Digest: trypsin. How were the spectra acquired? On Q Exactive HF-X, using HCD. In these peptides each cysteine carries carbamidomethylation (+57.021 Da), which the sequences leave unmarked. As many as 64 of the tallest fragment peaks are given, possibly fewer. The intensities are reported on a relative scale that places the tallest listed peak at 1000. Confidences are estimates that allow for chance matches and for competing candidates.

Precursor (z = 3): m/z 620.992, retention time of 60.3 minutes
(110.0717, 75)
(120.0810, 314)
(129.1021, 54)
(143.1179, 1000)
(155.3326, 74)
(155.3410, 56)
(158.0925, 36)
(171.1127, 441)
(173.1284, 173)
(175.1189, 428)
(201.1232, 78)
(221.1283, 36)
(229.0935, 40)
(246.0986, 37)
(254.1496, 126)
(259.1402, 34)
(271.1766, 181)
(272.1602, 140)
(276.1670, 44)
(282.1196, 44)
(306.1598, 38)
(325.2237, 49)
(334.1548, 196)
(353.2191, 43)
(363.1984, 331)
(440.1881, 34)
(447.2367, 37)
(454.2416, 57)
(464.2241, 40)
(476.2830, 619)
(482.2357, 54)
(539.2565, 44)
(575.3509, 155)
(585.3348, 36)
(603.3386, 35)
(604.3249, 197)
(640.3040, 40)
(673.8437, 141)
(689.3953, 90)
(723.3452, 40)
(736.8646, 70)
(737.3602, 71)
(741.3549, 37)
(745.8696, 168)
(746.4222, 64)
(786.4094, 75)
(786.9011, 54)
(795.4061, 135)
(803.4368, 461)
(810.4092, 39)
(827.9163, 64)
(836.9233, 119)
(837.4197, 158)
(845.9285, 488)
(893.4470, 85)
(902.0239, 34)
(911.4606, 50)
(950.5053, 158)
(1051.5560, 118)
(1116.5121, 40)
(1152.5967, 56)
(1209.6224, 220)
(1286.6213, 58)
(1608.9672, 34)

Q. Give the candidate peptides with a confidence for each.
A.
#1 AVTVGSHGTTFGGNVLSTR	near certain, 99%

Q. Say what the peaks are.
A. 110.0717 immonium H | 120.0810 immonium F | 143.1179 a2 | 158.0925 y1-NH3 | 171.1127 b2 | 173.1284 int(VT-CO) | 175.1189 y1 | 201.1232 int(VT) | 229.0935 int(GGN) | 254.1496 b3-H2O | 259.1402 y2-NH3 | 272.1602 b3 | 276.1670 y2 | 282.1196 int(GSH) | 353.2191 b4-H2O | 363.1984 y3 | 476.2830 y4 | 575.3509 y5 | 673.8437 y13^2+ | 689.3953 y6 | 736.8646 y15-H2O^2+ | 737.3602 y15-NH3^2+ | 745.8696 y15^2+ | 746.4222 y7 | 786.4094 y8-NH3 | 795.4061 y16^2+ | 803.4368 y8 | 810.4092 b9 | 836.9233 y17-H2O^2+ | 837.4197 y17-NH3^2+ | 845.9285 y17^2+ | 893.4470 b10-H2O | 911.4606 b10 | 950.5053 y9 | 1051.5560 y10 | 1152.5967 y11 | 1209.6224 y12 | 1286.6213 b14

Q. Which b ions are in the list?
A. b2, b3, b9, b10 and b14.